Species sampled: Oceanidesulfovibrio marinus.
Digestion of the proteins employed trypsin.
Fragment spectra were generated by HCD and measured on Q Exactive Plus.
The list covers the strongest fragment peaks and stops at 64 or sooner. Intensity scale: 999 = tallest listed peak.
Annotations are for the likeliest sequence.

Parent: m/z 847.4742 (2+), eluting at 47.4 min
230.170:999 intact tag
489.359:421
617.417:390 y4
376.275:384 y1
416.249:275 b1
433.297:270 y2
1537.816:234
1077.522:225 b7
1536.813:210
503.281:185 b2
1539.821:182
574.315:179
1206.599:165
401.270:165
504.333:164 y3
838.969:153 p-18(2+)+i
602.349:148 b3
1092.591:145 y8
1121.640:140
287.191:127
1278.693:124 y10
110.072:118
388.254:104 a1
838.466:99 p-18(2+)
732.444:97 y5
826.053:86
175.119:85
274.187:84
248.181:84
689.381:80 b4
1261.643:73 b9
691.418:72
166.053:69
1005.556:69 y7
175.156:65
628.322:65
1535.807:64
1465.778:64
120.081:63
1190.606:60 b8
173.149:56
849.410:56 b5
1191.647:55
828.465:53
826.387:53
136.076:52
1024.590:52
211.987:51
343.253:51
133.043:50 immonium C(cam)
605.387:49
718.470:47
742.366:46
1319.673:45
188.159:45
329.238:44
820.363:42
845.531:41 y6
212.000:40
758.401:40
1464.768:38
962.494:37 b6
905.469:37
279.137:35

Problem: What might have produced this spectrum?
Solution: [+229.1629]-WSVSC[+57.0215]LDLAGK[+229.1629]
How sure: almost certain

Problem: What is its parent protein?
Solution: Uncharacterized protein (DQK91_20660, A0A6P1ZBL2), residues 134 to 144.

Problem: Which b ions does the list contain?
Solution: b1, b2, b3, b4, b5, b6, b7, b8 and b9.

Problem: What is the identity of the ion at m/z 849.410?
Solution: What appears at m/z 849.410 is b5, namely the first 5 residues (WSVSC), charge 1+.